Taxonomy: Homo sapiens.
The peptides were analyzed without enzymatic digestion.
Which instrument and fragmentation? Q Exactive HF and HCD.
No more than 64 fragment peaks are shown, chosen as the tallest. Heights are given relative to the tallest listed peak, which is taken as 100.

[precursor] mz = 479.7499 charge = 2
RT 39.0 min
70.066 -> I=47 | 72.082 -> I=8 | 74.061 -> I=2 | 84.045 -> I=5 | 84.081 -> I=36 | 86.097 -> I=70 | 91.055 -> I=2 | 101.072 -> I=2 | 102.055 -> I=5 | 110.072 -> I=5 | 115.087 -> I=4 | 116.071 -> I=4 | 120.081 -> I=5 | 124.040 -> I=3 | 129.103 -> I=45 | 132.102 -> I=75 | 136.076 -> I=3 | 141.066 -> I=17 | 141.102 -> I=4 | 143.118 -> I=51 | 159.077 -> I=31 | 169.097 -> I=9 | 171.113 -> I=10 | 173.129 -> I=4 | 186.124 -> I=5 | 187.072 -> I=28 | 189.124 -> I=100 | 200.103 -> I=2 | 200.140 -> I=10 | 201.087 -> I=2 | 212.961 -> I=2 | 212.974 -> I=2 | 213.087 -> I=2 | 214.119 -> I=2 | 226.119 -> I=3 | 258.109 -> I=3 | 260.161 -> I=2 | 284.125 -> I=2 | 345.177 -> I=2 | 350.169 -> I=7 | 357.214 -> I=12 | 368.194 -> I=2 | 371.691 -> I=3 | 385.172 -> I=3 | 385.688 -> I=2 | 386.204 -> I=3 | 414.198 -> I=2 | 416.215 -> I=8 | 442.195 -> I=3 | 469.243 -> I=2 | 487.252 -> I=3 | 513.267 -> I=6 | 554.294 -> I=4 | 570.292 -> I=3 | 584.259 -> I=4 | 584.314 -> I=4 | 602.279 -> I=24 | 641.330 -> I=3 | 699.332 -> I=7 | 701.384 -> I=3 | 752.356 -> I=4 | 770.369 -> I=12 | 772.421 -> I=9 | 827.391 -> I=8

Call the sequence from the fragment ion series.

Converting the precursor at m/z 479.7499 (2+) to neutral mass gives 957.485 Da.

y series, read from the C-terminus, beginning at water plus a proton (19.018):
y1 132.102: +113.084 = L/I
y2 189.124: +57.022 = G
y3 260.161: +71.037 = A
y4 357.214: +97.053 = P
y? 701.384: +344.170 = a gap, left open
y? 772.421: +71.037 = A
How far from the last y ion to MH+? 186.07 = a gap (could be W, or A + D, or E + G, in either order)

Beginning at a proton (1.007), read the b ions from the N-terminus:
b? 187.072: +186.065 = a gap (could be W, or A + D, or E + G, in either order)
b? 258.109: +71.037 = A
b? 386.204: +128.095 = K
b? 487.252: +101.048 = T
b? 602.279: +115.027 = D
b? 699.332: +97.053 = P
b? 770.369: +71.037 = A
b? 827.391: +57.022 = G
Between the last b ion and the whole peptide (MH+ - H2O): 113.09 = L/I

That gives <gap 186.065>AKTDPAGL; these steps do not settle the rest. Read L as L or I.

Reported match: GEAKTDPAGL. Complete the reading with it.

Gap 186.065 -> GE (186.064)
The whole peptide comes to 957.477 Da, against 957.485 measured.

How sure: 99%
What each peak is: 70.07 -> immonium P, 74.06 -> immonium T, 84.05 -> immonium E-H2O, 84.08 -> immonium K-NH3, 86.10 -> immonium L/I, 102.06 -> immonium E, 132.10 -> y1, 141.10 -> internal PA-CO, 159.08 -> a2, 169.10 -> internal PA, 171.11 -> y2-H2O, 187.07 -> b2, 189.12 -> y2, 200.14 -> internal AK, 201.09 -> internal EA, 213.09 -> internal DP, 226.12 -> internal PAG, 258.11 -> b3, 260.16 -> y3, 284.13 -> internal DPA, 345.18 -> internal KTD, 350.17 -> b7^2, 357.21 -> y4, 368.19 -> b4-H2O, 385.17 -> internal TDPA, 385.69 -> b8^2, 386.20 -> b4, 414.20 -> b9^2, 416.22 -> internal AKTD, 469.24 -> b5-H2O, 487.25 -> b5, 602.28 -> b6, 699.33 -> b7, 701.38 -> y7, 752.36 -> b8-H2O, 770.37 -> b8, 772.42 -> y8, 827.39 -> b9